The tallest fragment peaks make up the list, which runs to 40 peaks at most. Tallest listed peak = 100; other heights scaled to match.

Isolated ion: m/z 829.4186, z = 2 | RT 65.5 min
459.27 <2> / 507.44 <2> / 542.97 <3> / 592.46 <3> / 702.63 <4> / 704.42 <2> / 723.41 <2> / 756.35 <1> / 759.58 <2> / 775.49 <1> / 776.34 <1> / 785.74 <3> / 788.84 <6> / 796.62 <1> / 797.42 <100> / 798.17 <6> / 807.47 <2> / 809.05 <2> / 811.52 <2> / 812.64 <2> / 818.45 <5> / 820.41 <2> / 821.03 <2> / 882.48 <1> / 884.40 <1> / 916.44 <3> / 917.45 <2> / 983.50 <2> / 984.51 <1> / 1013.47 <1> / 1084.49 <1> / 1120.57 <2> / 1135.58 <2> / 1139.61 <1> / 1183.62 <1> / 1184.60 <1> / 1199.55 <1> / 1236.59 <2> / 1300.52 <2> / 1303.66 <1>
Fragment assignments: 820.41 is prec-H2O++, 1300.52 is y8
Top candidate: [TMT6plex]-QTWMNNM[Oxidation]MK[TMT6plex]
Reliability: possible, 50%
Lower-ranked matches: [TMT6plex]-QTWMNNMM[Oxidation]K[TMT6plex] (unlikely, 35%)
From protein: DNA topoisomerase 2-beta (TOP2B, Q02880)
Location: 213-221
Observed mass: 1656.823 Da

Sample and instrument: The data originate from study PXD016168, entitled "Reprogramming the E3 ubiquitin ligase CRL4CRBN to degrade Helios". Sampled organism(s): Homo sapiens. The sample: run type: fraction series; strain: Jurkat; material: cells; health: T-cell acute lymphoblastic leukemia cell line; time: 4 hours; tmt channels: vehicle (DMSO) x3, ALV1 1 µM, ALV2 1 µM; fraction: 3. enzyme=trypsin. Fragmentation was carried out by CID, with Orbitrap Fusion Lumos as the instrument. Expect fragment mass errors of up to 0.5 m/z.